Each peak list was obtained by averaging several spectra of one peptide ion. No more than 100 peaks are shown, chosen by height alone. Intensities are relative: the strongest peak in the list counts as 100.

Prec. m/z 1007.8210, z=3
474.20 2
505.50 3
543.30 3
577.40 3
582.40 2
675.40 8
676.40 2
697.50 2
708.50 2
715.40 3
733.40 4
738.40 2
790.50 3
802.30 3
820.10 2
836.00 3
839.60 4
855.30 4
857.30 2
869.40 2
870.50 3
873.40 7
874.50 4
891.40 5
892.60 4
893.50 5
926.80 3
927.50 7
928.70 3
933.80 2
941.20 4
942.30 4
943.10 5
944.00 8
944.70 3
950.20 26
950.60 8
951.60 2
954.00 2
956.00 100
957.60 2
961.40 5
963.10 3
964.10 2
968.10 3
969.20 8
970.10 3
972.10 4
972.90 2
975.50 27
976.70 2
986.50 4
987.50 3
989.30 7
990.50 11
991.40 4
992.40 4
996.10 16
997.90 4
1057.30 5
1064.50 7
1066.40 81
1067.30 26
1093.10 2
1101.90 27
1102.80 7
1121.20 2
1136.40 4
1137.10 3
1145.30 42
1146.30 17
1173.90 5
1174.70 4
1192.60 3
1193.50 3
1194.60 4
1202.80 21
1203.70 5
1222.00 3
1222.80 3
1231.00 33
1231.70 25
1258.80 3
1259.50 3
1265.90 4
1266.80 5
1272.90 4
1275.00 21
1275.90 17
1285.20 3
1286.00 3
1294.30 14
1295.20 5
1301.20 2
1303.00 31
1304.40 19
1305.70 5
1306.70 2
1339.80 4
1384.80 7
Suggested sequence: VGPYGSGDSAPLNEAMAVLQHHDAVTGTAR (confidence 99%)
Mods: none | Monoisotopic mass: 3020.4410 Da | Order not fixed by the main ion series: V1-G2, P3-Y4, P11-V18, A24-R30
Fragment ions: y7 = 675.40, y8 = 790.50, y9 = 927.50, y10 = 1064.50, y11 = 1192.60, y12 = 1305.70, y20++ = 1066.40, y21++ = 1101.90, y22++ = 1145.30, y23++ = 1202.80, y24++ = 1231.00, y25++ = 1275.00, y26++ = 1303.00, y28+++ = 956.00, b5 = 474.20, b8 = 733.40, b10 = 891.40, y26-H2O++ = 1294.30, y7 isotope = 676.40, y12 isotope = 1306.70

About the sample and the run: Sample origin: Rattus norvegicus. The peptide ions were fragmented by CID. Fragments were measured at unit resolution, so match them within 0.5 m/z.